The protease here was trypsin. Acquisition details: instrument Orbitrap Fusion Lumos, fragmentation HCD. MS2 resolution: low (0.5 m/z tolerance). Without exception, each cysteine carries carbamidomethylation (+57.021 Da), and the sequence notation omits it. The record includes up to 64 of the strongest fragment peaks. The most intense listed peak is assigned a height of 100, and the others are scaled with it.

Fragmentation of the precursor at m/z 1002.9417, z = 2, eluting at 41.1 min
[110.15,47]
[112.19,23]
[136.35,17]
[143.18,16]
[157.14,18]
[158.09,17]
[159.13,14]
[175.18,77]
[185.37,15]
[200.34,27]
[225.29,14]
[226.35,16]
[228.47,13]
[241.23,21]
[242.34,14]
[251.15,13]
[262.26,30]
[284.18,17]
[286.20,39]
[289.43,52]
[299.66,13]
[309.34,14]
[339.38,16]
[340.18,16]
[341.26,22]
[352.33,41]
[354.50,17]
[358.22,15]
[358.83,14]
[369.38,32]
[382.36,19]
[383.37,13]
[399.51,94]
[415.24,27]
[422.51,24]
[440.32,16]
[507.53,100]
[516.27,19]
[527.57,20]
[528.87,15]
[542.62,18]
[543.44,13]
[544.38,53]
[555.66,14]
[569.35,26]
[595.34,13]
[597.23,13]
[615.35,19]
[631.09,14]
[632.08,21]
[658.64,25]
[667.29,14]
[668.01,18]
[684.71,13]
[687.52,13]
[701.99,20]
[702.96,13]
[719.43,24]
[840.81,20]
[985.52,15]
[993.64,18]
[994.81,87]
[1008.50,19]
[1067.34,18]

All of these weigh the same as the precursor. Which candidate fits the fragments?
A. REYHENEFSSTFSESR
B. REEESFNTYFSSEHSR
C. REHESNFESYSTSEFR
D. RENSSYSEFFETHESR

Option: B; peptide: REEESFNTYFSSEHSR.

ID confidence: 99%
Assigned peaks:
y3	399.51
precursor-NH3(2+)	994.81
y1	175.18
b4	544.38
Imm-H	110.15
b2	286.20
y2	262.26
b3	415.24
a4	516.27
y5	615.35
y1-H2O	157.14